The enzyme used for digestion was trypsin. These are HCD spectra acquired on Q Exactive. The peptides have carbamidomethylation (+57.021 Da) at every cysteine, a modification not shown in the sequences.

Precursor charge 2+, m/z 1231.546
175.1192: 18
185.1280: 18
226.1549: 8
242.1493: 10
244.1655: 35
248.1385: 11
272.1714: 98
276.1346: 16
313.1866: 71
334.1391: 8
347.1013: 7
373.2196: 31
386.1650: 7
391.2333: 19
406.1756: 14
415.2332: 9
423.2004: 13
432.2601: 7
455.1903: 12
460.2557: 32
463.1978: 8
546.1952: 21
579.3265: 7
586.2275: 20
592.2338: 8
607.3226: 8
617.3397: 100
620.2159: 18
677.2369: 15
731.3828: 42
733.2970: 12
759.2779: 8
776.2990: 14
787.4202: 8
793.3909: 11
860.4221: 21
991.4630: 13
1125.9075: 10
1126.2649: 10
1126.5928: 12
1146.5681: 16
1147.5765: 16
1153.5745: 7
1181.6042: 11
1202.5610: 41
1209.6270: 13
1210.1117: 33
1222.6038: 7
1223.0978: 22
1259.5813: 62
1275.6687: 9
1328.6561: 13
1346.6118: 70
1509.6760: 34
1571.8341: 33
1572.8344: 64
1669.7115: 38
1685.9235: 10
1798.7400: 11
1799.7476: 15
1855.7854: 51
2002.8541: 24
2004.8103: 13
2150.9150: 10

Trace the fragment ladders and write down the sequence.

Precursor m/z 1231.546 at 2+ works out to 2461.077 Da neutral mass.

Series: y; read from: C-terminus; start: water plus a proton (19.018):
y1 175.1192: +156.1014 = R
y2 272.1714: +97.0522 = P
y3 373.2196: +101.0482 = T
y5 617.3397: +244.1201 = a gap that fits F + P, or L/I + M (order open)
y6 731.3828: +114.0431 = N
y7 860.4221: +129.0393 = E
y8 991.4630: +131.0409 = M
y10 1202.5610: +211.0980 = a gap that fits N + P (order open)
y11 1259.5813: +57.0203 = G
y12 1346.6118: +87.0305 = S
y13 1509.6760: +163.0642 = Y
y14 1669.7115: +160.0355 = C(+57.02)
y15 1798.7400: +129.0285 = E
MH+ minus the last y ion: 663.34 = an unassigned stretch

Series: b; read from: N-terminus; start: a proton (1.007):
b2 185.1280: +184.1207 = a gap that fits A + L/I (order open)
b3 313.1866: +128.0586 = Q
b4 460.2557: +147.0691 = F
b5 607.3226: +147.0669 = F
b ion 793.3909: +186.0683 = a gap that fits W, or A + D, or E + G (order open)

Given the precursor mass, the b ion at 607.3226 and the y ion at 1798.7400 break bonds that are 57.03 apart: G

Combined: (184.1207 Da)QFFGECYSG(211.0980 Da)MEN(244.1201 Da)TPR. These steps give only the mass of each gap.

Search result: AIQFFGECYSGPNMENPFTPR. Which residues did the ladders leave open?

184.1207 Da is AI, whose residues add up to 184.121.
211.0980 Da is PN, whose residues add up to 211.096.
244.1201 Da is PF, whose residues add up to 244.121.
The whole peptide comes to 2461.083 Da, against 2461.077 measured.

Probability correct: 99%
Peak identities:
617.3397,y5+
272.1714,y2+
313.1866,b3+
1346.6118,y12+
1259.5813,y11+
1855.7854,y16+
731.3828,y6+
1202.5610,y10+
1669.7115,y14+
1509.6760,y13+
460.2557,b4+
373.2196,y3+
2002.8541,y17+
860.4221,y7+
586.2275,internal PNMEN
175.1192,y1+
185.1280,b2+
276.1346,internal QF
1799.7476,y15+ iso1
991.4630,y8+
423.2004,internal QFF
248.1385,internal QF-CO
1798.7400,y15+
793.3909,b7+
242.1493,internal IQ
334.1391,internal FGE
607.3226,b5+
432.2601,a4+
579.3265,a5+
347.1013,internal GEC